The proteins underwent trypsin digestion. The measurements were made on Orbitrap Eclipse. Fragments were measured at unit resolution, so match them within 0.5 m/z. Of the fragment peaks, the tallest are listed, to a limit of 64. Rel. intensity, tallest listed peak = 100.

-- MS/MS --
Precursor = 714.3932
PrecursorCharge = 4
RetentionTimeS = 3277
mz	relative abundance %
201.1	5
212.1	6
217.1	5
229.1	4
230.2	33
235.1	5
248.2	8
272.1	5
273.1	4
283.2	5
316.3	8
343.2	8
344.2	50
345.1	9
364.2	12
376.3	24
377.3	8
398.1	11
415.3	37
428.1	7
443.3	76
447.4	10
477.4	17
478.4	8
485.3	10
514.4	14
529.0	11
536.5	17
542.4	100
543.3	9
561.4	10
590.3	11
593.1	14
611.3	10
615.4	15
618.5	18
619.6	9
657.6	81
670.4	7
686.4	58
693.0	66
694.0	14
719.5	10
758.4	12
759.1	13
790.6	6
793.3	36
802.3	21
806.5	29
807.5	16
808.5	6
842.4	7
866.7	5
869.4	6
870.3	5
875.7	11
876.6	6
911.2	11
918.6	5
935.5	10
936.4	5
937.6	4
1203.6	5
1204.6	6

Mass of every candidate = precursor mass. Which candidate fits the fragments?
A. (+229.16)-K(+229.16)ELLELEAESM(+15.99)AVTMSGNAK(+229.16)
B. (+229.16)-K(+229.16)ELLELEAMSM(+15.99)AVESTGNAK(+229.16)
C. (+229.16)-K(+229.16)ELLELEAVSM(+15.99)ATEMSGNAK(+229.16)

Candidate B: (+229.16)-K(+229.16)ELLELEAMSM(+15.99)AVESTGNAK(+229.16). Ion types: b and y; matched: 11 for A, 18 for B and 11 for C.

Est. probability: 98%
Peak assignments: 376.3 is y1, 377.3 is y1 isotope, 415.3 is b3²⁺, 447.4 is y2, 536.5 is b5²⁺, 561.4 is y3, 593.1 is b6²⁺, 618.5 is y4, 619.6 is y4 isotope, 657.6 is b7²⁺, 670.4 is y11²⁺, 693.0 is b8²⁺, 719.5 is y5, 758.4 is b9²⁺, 802.3 is b10²⁺, 806.5 is y6, 807.5 is y6 isotope, 866.7 is b11-H2O²⁺, 875.7 is b11²⁺, 911.2 is b12²⁺, 918.6 is y7-NH3, 935.5 is y7, 936.4 is y7 isotope, 1204.6 is b18²⁺